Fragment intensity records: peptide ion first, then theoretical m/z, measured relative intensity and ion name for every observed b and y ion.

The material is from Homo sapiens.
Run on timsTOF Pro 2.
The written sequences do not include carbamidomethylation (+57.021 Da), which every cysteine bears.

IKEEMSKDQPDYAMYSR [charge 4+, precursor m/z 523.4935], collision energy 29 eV
```
371.229 37 "b3"
425.214 43 "y3"
500.271 17 "b4"
556.255 100 "y4"
627.292 34 "y5"
631.312 22 "b5"
651.306 31 "b11++"
687.311 8 "y11++"
790.355 25 "y6"
846.439 18 "b7"
905.382 18 "y7"
1089.525 18 "b9"
1186.577 12 "b10"
```

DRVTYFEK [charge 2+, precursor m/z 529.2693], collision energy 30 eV
```
272.135 12 "b2"
276.155 17 "y2"
371.204 15 "b3"
423.224 21 "y3"
472.251 45 "b4"
586.287 6 "y4"
635.315 100 "b5"
687.335 12 "y5"
782.383 69 "b6"
786.403 11 "y6"
911.426 37 "b7"
```

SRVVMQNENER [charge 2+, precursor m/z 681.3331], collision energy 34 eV
```
418.204 70 "y3"
442.277 60 "b4"
573.318 100 "b5"
661.290 53 "y5"
701.376 47 "b6"
789.349 10 "y6"
920.389 44 "y7"
944.462 54 "b8"
1019.457 57 "y8"
1058.505 52 "b9"
1187.547 37 "b10"
```

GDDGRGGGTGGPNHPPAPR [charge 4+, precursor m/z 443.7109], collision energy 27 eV
```
220.634 40 "y4++"
269.161 100 "y5++"
272.172 53 "y2"
343.209 30 "y3"
440.262 40 "y4"
471.749 47 "y9++"
537.314 66 "y5"
615.248 7 "b7"
674.373 16 "y6"
715.314 13 "b16++"
788.416 48 "y7"
```

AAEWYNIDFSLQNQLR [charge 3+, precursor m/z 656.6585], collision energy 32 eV
```
272.124 47 "b3"
288.203 29 "y2"
329.685 47 "y5++"
386.227 67 "y6++"
416.262 31 "y3"
458.203 15 "b4"
503.277 59 "y8++"
530.305 36 "y4"
621.267 36 "b5"
658.363 100 "y5"
735.310 40 "b6"
771.447 39 "y6"
848.394 47 "b7"
858.479 45 "y7"
963.421 51 "b8"
1005.548 41 "y8"
1120.575 43 "y9"
1197.521 21 "b10"
1233.659 33 "y10"
```

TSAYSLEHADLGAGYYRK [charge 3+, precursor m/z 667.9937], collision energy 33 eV
```
260.124 12 "b3"
303.214 6 "y2"
343.685 4 "y5++"
379.203 10 "y6++"
407.714 8 "y7++"
423.187 7 "b4"
445.206 4 "b8++"
464.256 7 "y8++"
466.277 9 "y3"
510.219 5 "b5"
538.238 2 "b10++"
557.288 7 "y10++"
623.291 11 "b12++"
623.304 4 "b6"
625.817 46 "y11++"
629.341 12 "y4"
686.362 37 "y5"
687.320 5 "b14++"
690.339 36 "y12++"
746.881 23 "y13++"
757.399 17 "y6"
790.397 52 "y14++"
814.421 47 "y7"
871.928 74 "y15++"
889.405 4 "b8"
907.447 100 "y16++"
927.505 32 "y8"
928.434 6 "b17++"
950.963 47 "y17++"
1042.532 35 "y9"
1075.469 10 "b10"
1113.569 29 "y10"
1188.553 2 "b11"
1245.575 2 "b12"
1250.628 4 "y11"
1379.670 3 "y12"
1492.754 2 "y13"
```

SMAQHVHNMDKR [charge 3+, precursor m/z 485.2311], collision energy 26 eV
```
290.117 17 "b3"
303.214 100 "y2"
400.695 46 "y6++"
418.241 18 "y3"
450.229 36 "y7++"
518.759 48 "y8++"
549.281 17 "y4"
555.234 29 "b5"
582.788 35 "y9++"
618.307 75 "y10++"
640.287 45 "b11++"
654.303 31 "b6"
663.324 41 "y5"
683.827 26 "y11++"
791.362 5 "b7"
800.383 41 "y6"
899.452 50 "y7"
1036.510 35 "y8"
```

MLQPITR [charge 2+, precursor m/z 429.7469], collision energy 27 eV
```
245.132 27 "b2"
276.167 19 "y2"
373.190 26 "b3"
389.251 40 "y3"
486.303 100 "y4"
614.362 59 "y5"
727.446 28 "y6"
```

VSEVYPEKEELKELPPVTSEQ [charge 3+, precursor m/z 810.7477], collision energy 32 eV
```
276.119 37 "y2"
363.151 62 "y3"
415.219 32 "b4"
464.199 35 "y4"
563.267 40 "y5"
578.282 51 "b5"
595.782 58 "b10++"
620.843 60 "y11++"
652.324 59 "b11++"
660.320 16 "y6"
757.373 64 "y7"
780.893 53 "b13++"
837.435 85 "b14++"
870.457 91 "y8"
885.962 100 "b15++"
926.981 46 "y16++"
934.488 39 "b16++"
984.022 51 "b17++"
999.499 16 "y9"
1008.512 84 "y17++"
1034.546 71 "b18++"
1058.046 53 "y18++"
1078.062 40 "b19++"
1127.594 29 "y10"
1142.583 81 "b20++"
1166.084 45 "y20++"
1190.558 41 "b10"
```

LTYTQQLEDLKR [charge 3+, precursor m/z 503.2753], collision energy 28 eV
```
303.214 25 "y2"
416.298 26 "y3"
479.250 42 "b4"
515.288 42 "y8++"
531.325 53 "y4"
565.812 44 "y9++"
647.344 32 "y10++"
660.367 100 "y5"
697.867 47 "y11++"
735.367 33 "b6"
773.452 44 "y6"
901.510 55 "y7"
1029.569 38 "y8"
1130.616 21 "y9"
```

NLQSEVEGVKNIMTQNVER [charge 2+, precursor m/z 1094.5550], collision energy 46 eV
```
356.193 100 "b3"
572.267 79 "b5"
645.331 67 "y5"
800.378 85 "b7"
877.420 82 "y7"
956.468 12 "b9"
1104.547 23 "y9"
1311.690 61 "b12"
```

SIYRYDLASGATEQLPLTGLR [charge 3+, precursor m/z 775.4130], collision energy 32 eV
```
328.708 5 "y6++"
345.224 8 "y3"
364.187 3 "b3"
385.250 7 "y7++"
446.272 12 "y4"
491.753 13 "b8++"
520.288 6 "b4"
535.269 6 "b9++"
559.356 6 "y5"
563.780 7 "b10++"
564.325 6 "y10++"
599.299 7 "b11++"
599.843 7 "y11++"
649.822 15 "b12++"
656.409 100 "y6"
671.870 3 "y13++"
683.351 4 "b5"
714.344 9 "b13++"
769.493 9 "y7"
778.373 18 "b14++"
798.378 7 "b6"
834.915 4 "b15++"
897.552 18 "y8"
911.462 6 "b7"
939.983 7 "b17++"
982.499 21 "b8"
990.507 5 "b18++"
1026.594 8 "y9"
1062.558 3 "y19++"
1069.531 9 "b9"
1126.553 6 "b10"
1127.642 7 "y10"
1197.590 5 "b11"
1198.679 5 "y11"
1255.700 3 "y12"
1298.638 4 "b12"
1342.733 5 "y13"
1427.680 3 "b13"
1555.739 3 "b14"
```

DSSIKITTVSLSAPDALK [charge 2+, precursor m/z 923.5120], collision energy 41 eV
```
331.234 100 "y3"
403.182 35 "b4"
531.277 58 "b5"
543.314 41 "y5"
614.351 38 "y6"
644.361 75 "b6"
701.383 41 "y7"
745.409 58 "b7"
814.467 36 "y8"
846.457 39 "b8"
901.499 44 "y9"
1000.567 36 "y10"
1032.557 48 "b10"
1101.615 34 "y11"
1145.641 27 "b11"
1202.663 45 "y12"
1303.710 43 "b13"
1315.747 22 "y13"
```

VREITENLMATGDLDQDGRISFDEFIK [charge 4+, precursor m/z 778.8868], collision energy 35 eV
```
421.722 41 "b7++"
498.303 9 "b4"
536.308 57 "y4"
579.303 60 "b10++"
629.827 78 "b11++"
728.394 59 "b6"
785.381 64 "y13++"
841.923 7 "y14++"
842.437 92 "b7"
885.435 26 "y7"
927.947 71 "y16++"
955.521 40 "b8"
978.471 100 "y17++"
998.519 38 "y8"
1013.989 96 "y18++"
1079.510 34 "y19++"
1086.561 41 "b9"
1154.620 48 "y9"
1157.598 41 "b10"
1193.073 38 "y21++"
1211.642 31 "y10"
1231.603 7 "b22++"
1258.646 7 "b11"
1569.754 33 "y13"
```